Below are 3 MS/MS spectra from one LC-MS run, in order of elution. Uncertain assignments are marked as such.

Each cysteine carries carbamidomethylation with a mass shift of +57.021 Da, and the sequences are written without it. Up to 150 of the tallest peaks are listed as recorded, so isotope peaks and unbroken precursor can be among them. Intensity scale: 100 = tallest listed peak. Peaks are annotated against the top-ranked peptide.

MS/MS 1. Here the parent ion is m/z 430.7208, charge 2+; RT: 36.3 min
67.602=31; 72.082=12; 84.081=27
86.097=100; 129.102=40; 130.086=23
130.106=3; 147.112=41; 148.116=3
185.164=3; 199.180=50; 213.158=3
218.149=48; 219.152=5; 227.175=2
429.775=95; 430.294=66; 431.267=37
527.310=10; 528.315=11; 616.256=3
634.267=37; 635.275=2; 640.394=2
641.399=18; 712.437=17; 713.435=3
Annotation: y1 +K (147.112), y2 +A (218.149), y6 (634.267), b2 +LL (227.175), y1-H2O (129.102), y1-NH3 (130.086), y6-H2O (616.256), a2 (199.180), immonium K-NH3 (84.081), immonium L/I (86.097), y1-H2O M+1 (130.106), y1 M+1 (148.116), y2 M+1 (219.152), y6 M+1 (635.275)
Peptide candidates:
1. LLEGDDAK (prob. 0.60)

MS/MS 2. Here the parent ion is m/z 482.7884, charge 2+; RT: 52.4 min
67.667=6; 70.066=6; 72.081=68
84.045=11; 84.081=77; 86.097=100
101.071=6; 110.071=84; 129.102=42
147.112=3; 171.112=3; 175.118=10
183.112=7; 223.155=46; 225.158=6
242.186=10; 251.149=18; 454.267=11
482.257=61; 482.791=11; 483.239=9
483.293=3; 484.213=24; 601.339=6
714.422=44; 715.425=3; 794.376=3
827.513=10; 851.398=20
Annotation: y1 +R (175.118), y5 (601.339), y6 +L (714.422), y7 +I (827.513), b2 +HI (251.149), a2 (223.155), immonium Q-NH3 (84.045), immonium L/I (86.097), immonium Q (101.071), immonium H (110.071), y6 M+1 (715.425)
Peptide candidates:
1. HILLQANR (prob. 0.80)

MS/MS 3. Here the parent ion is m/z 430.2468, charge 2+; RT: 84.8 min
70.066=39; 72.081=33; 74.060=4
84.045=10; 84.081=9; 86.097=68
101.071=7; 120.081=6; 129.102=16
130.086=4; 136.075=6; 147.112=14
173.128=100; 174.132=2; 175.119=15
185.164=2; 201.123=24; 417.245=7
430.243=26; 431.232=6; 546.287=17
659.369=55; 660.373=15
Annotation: y1 +R (175.119), y3 +LE (417.245), y4 +E (546.287), y5 +I (659.369), b2 +TV (201.123), a1 (74.060), a2 (173.128), p++ (430.243), immonium V (72.081), immonium E-H2O (84.045), immonium L/I (86.097), a2 M+1 (174.132), y5 M+1 (660.373)
Peptide candidates:
1. TVIELER (prob. 0.80)

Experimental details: The analysed material came from Pseudomonas putida KT2440. Experimental condition: strain: PaW85 (KT2440 isogenic); material: whole cells; genotype: rluA deletion; medium: M9 glucose + casamino acids; time: mid-log phase. The peptides come from proteins digested with trypsin. The spectra were recorded on LTQ Orbitrap XL.